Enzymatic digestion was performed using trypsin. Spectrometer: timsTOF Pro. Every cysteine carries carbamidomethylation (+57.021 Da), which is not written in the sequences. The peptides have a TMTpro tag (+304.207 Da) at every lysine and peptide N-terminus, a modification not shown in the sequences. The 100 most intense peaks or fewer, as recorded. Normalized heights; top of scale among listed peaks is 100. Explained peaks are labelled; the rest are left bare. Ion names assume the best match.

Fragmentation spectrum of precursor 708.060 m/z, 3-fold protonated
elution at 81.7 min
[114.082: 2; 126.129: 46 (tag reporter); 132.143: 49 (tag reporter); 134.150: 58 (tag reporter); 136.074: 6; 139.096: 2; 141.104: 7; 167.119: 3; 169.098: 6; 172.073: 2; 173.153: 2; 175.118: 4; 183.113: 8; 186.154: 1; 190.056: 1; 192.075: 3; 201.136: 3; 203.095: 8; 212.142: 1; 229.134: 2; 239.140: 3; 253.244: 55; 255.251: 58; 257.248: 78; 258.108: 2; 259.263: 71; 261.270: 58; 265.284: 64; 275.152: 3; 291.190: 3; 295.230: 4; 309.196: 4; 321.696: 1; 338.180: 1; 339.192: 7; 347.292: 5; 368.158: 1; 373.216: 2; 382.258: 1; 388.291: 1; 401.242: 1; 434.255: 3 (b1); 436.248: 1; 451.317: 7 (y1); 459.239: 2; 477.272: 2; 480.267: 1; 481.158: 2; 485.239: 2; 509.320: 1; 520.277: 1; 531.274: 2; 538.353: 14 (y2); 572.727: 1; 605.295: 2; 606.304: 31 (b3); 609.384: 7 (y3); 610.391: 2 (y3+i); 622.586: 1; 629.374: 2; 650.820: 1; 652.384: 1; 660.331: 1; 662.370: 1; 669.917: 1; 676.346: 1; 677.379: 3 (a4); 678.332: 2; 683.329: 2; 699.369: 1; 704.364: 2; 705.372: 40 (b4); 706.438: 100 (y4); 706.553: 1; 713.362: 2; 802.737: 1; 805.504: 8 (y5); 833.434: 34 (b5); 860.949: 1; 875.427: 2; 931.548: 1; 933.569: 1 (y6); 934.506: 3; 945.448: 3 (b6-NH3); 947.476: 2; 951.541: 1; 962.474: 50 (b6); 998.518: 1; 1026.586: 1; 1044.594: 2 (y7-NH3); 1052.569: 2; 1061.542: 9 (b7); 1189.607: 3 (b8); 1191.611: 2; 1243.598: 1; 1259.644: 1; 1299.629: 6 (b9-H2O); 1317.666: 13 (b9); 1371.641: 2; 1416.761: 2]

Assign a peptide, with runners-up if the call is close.
EGDVQEVQQVPASK (confidence 0.99)